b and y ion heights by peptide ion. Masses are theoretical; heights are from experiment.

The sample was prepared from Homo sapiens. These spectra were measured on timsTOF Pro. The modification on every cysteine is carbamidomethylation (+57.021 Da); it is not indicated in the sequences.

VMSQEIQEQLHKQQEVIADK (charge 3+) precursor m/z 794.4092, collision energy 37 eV
333.177|26 [y3]
575.249|23 [b5]
654.867|64 [y11^2]
816.392|28 [b7]
903.989|71 [y15^2]
968.510|35 [y16^2]
1025.025|59 [b17^2]
1032.540|100 [y17^2]
1058.584|38 [y9]
1076.056|41 [y18^2]
1141.576|39 [y19^2]

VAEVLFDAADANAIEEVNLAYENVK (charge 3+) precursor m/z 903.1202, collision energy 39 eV
300.155|42 [b3]
360.224|45 [y3]
399.224|32 [b4]
489.267|52 [y4]
512.308|33 [b5]
525.285|100 [y9^2]
652.330|44 [y5]
654.328|72 [y11^2]
659.376|36 [b6]
710.870|42 [y12^2]
723.367|45 [y6]
774.403|24 [b7]
836.451|43 [y7]
845.440|35 [b8]
950.494|13 [y8]
1031.504|5 [b10]
1049.563|22 [y9]
1178.605|41 [y10]
1287.622|30 [b13]
1307.648|22 [y11]
1420.732|39 [y12]

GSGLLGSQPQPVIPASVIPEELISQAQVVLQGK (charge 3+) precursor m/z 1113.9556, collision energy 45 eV
204.134|71 [y2]
445.277|100 [y4]
544.345|57 [y5]
771.472|28 [y7]
842.509|44 [y8]
925.474|31 [b10]
970.568|91 [y9]
1057.600|57 [y10]
1121.595|73 [b12]
1234.679|50 [b13]
1283.768|24 [y12]
1701.953|64 [b18]

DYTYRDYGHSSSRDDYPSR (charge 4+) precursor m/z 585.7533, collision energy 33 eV
279.098|17 [b2]
359.204|26 [y3]
522.267|28 [y4]
541.747|28 [y9^2]
585.263|100 [y10^2]
586.244|27 [b9^2]
637.294|20 [y5]
653.792|19 [y11^2]
682.303|37 [y12^2]
699.310|26 [b5]
763.835|27 [y13^2]
814.337|10 [b6]
821.348|35 [y14^2]
852.356|31 [b14^2]
1034.421|10 [b8]

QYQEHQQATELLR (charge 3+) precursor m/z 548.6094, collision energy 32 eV
401.287|38 [y3]
407.678|61 [b6^2]
530.330|50 [y4]
549.230|100 [b4]
612.820|54 [y10^2]
631.377|85 [y5]
686.289|56 [b5]
702.414|68 [y6]
758.381|91 [y12^2]
830.473|47 [y7]
958.532|44 [y8]
1095.591|16 [y9]

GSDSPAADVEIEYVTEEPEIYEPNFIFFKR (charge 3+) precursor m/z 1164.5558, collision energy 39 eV
347.120|84 [b4]
444.173|45 [b5]
515.210|36 [b6]
534.803|77 [y8^2]
586.247|100 [b7]
597.351|25 [y4]
701.274|36 [b8]
737.398|59 [y11^2]
800.342|66 [b9]
850.446|68 [y13^2]
929.385|51 [b10]
1030.012|6 [y16^2]
1042.469|16 [b11]
1068.599|28 [y8]
1079.546|62 [y17^2]
1161.078|40 [y18^2]
1171.511|36 [b12]
1225.599|47 [y19^2]
1282.141|38 [y20^2]
1346.663|42 [y21^2]
1360.705|40 [y10]
1453.710|71 [y23^2]
1573.274|43 [y26^2]

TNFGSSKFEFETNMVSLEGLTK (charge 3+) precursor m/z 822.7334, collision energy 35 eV
363.166|43 [b3]
418.266|23 [y4]
547.309|61 [y5]
573.267|34 [b10^2]
637.788|100 [b11^2]
660.393|88 [y6]
661.337|30 [y12^2]
688.312|65 [b12^2]
745.333|41 [b13^2]
747.425|41 [y7]
846.493|43 [y8]
860.388|50 [b15^2]
872.927|71 [y15^2]
977.534|21 [y9]
998.458|25 [b9]
1024.967|31 [b18^2]
1091.577|18 [y10]
1126.051|32 [y20^2]
1145.526|6 [b10]
1183.073|40 [y21^2]
1192.624|24 [y11]
1274.569|38 [b11]